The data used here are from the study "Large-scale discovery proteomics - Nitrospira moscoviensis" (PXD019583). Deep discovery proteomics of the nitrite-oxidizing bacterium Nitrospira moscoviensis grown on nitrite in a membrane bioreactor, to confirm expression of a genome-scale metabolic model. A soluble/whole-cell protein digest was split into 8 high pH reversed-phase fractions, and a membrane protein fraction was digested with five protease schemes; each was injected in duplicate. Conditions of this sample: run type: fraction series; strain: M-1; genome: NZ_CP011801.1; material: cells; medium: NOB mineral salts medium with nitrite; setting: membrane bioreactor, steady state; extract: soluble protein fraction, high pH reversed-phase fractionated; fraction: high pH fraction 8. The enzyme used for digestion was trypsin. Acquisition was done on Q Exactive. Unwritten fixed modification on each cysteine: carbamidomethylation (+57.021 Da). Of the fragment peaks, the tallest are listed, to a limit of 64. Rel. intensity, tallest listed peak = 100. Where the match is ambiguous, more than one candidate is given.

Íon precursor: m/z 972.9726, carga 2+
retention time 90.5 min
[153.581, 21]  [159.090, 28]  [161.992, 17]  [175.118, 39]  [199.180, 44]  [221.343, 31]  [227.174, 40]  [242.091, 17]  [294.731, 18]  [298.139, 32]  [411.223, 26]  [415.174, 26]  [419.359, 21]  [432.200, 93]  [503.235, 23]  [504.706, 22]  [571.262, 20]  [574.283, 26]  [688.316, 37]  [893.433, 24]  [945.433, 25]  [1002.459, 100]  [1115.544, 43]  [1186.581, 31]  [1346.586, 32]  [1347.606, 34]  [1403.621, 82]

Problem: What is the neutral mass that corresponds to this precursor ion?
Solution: 1943.931 Da, where the mass equals 2 times (m/z − 1.00728).

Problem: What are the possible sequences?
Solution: LLDSLGCALGAWNAAPCR (firm)

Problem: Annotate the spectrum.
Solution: 159.090 -> immonium W, 175.118 -> y(1), 199.180 -> a(2), 227.174 -> b(2), 411.223 -> b(4)-H2O, 415.174 -> y(3)-NH3, 432.200 -> y(3), 503.235 -> y(4), 574.283 -> y(5), 688.316 -> y(6), 945.433 -> y(8), 1002.459 -> y(9), 1115.544 -> y(10), 1186.581 -> y(11), 1346.586 -> y(12), 1403.621 -> y(13)

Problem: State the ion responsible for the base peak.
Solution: m/z 1002.459 is identified as y(9), representing the last 9 residues (GAWNAAPCR), charge 1+.